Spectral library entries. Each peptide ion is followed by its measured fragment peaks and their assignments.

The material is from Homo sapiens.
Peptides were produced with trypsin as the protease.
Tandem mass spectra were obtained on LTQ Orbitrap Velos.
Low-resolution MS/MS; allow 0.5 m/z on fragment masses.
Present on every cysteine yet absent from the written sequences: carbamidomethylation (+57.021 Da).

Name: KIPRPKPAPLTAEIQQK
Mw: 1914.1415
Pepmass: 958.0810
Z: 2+
mz: [322.2,323.0,386.1,403.7,480.5,495.5,496.1,516.3,517.3,620.6,641.8,646.6,665.4,691.9,700.5,703.8,704.4,706.1,715.9,717.4,720.4,743.2,749.1,755.9,757.0,764.4,766.0,803.9,805.0,806.9,816.4,821.2,821.9,828.5,829.5,837.3,838.3,854.7,859.2,876.5,878.0,882.6,885.3,886.0,888.5,889.7,894.0,894.6,895.3,896.3,900.1,901.1,907.3,909.1,929.0,931.3,932.0,936.7,939.5,940.5,941.4,945.1,945.9,948.7,949.3,1027.4,1028.4,1029.5,1069.1,1098.8,1100.8,1138.9,1158.6,1159.8,1172.3,1182.6,1195.4,1196.6,1209.2,1227.8,1243.8,1271.2,1399.7,1401.0,1402.0,1403.9,1420.5,1421.8,1430.6,1485.7,1512.6,1513.6,1514.9,1528.4,1638.8,1641.1,1641.9,1643.3,1673.7,1687.7]
intensity: [6,7,7,5,7,12,6,4,7,9,13,5,8,5,20,8,8,6,5,6,8,12,7,10,8,13,5,11,11,5,8,45,21,59,36,54,100,6,9,11,5,5,93,75,23,20,81,84,7,10,8,5,8,23,9,6,10,9,19,57,28,13,14,9,58,14,5,9,6,19,13,5,19,7,8,10,28,5,4,6,16,7,35,14,5,9,11,15,6,10,19,13,7,9,7,21,8,4,7,9]
label: ["b3-NH3",null,"y3-NH3",null,null,"b4",null,"y4",null,null,null,null,null,null,"b13++",null,null,null,null,null,"b6",null,null,null,null,null,null,null,null,null,null,"b15++",null,"y15-H2O++",null,"y15++",null,null,null,null,null,null,"b16++ or y16-H2O++",null,"b8",null,"y16++",null,null,null,null,null,null,null,null,null,null,null,null,null,null,null,null,null,"p-H2O++","y9","y9 13C",null,null,"b10 or y10",null,null,null,null,null,"b11-NH3","y11","y11 13C",null,null,null,null,"b13",null,null,null,null,null,null,null,null,null,null,null,null,"b15",null,null,null,null]
Estimated confidence: 0.99

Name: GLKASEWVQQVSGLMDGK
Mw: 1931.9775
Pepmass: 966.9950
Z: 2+
mz: [335.4,350.0,368.1,369.3,379.9,388.0,450.3,453.8,468.3,504.4,544.5,585.5,586.5,597.1,602.2,607.0,620.3,637.6,707.2,708.5,726.2,761.1,770.1,772.4,805.2,806.4,808.1,809.4,822.1,826.0,827.3,838.3,843.8,853.0,865.2,866.5,870.6,871.5,873.3,881.8,886.2,914.4,917.2,926.9,931.2,934.4,939.8,944.3,945.6,950.1,981.0,1001.6,1008.5,1012.1,1012.9,1017.2,1020.5,1027.4,1028.8,1045.5,1062.3,1065.6,1068.5,1096.9,1097.8,1099.5,1127.2,1128.5,1145.0,1161.6,1162.3,1180.5,1227.2,1230.0,1237.2,1237.8,1239.1,1243.6,1252.6,1273.3,1313.5,1314.9,1347.3,1348.0,1350.0,1459.2,1476.5,1483.4,1484.5,1563.8,1601.0,1614.4,1615.1,1620.9,1635.5,1687.8,1711.8,1729.9,1730.5,1778.0]
intensity: [10,7,16,19,8,18,15,11,19,10,35,26,22,19,35,6,54,27,72,22,12,38,8,42,6,42,42,10,70,35,7,32,6,12,28,9,8,30,28,39,21,82,38,51,23,41,31,15,9,73,23,29,10,10,13,13,8,39,30,79,57,36,29,9,9,17,73,15,18,9,49,34,14,29,19,26,13,9,26,12,54,18,100,50,47,19,56,94,41,46,11,34,42,9,43,16,23,21,6,9]
label: [null,null,null,null,null,null,"y4",null,null,null,null,null,null,null,null,null,"y6",null,"y7",null,null,null,null,"b7",null,"y8","b15++",null,null,null,null,null,null,null,null,null,null,"b8",null,"y16++",null,null,null,null,null,"y9",null,null,null,null,null,null,null,null,null,null,null,null,null,null,"y10",null,null,null,null,"a10",null,null,null,"y11",null,null,null,null,null,null,null,null,null,null,"b12",null,"y12",null,null,null,"y13",null,null,"y14",null,null,null,null,null,null,"b16-H2O","b16",null,null]
Estimated confidence: 0.90